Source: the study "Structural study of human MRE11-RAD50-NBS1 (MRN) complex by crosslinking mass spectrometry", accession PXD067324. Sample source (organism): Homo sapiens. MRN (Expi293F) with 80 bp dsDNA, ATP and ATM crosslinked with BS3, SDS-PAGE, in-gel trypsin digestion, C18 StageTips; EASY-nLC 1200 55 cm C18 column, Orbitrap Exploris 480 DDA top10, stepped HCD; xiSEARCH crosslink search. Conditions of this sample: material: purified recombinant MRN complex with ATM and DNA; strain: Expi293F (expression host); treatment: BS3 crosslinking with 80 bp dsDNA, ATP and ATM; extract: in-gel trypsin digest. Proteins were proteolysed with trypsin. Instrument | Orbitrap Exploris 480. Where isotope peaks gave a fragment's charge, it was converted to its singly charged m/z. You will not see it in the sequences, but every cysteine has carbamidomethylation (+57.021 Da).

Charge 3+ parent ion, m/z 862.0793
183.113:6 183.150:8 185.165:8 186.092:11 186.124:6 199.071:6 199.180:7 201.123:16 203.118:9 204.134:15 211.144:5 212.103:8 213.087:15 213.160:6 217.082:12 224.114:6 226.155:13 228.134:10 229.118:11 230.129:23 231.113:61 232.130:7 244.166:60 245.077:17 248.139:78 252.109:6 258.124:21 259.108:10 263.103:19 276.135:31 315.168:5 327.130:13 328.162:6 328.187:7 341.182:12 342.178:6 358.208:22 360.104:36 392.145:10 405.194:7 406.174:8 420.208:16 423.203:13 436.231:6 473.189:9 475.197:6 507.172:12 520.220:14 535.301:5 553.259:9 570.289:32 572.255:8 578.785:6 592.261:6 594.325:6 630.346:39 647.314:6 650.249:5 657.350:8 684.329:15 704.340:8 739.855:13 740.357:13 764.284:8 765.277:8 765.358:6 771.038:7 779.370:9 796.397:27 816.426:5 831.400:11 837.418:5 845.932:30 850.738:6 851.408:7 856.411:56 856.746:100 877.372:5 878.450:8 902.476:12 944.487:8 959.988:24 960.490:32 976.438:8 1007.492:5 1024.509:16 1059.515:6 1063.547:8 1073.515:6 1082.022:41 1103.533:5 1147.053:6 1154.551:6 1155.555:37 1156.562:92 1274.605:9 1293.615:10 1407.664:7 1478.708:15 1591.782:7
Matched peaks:
y2-H2O: 226.155
a2: 231.113
y2: 244.166
b2: 259.108
int. NPD: 327.130
int. DIV: 328.187
y3-NH3: 341.182
y3: 358.208
b3: 406.174
int. LANH: 436.231
y5-NH3: 553.259
y5: 570.289
y10++: 578.785
y11++: 647.314
y6: 684.329
y12++: 704.340
y13++: 739.855
y13++ isotope: 740.357
y14++: 796.397
y7: 831.400
y15-NH3++: 837.418
y15++: 845.932
y16++: 902.476
y8: 944.487
y17++: 959.988
y17++ isotope: 960.490
y18++: 1024.509
y9: 1059.515
y20-H2O++: 1154.551
y10: 1156.562
y11: 1293.615
y12: 1407.664
y13: 1478.708
y14: 1591.782
Best match: (-17.03)-QFFMEDIVLANHPDIFNPDNPK - firm, 99%
PTMs: cyclisation to pyroglutamate on the N-terminus
Molecular formula: C119H170N28O35S
Precursor mass error: +2.2 ppm
Share of listed intensity explained: 40%
Taxon: Homo sapiens
Measured neutral mass: 2583.216 Da
Residues the ladder does not order: Q1-F2, P18-D19, P21-K22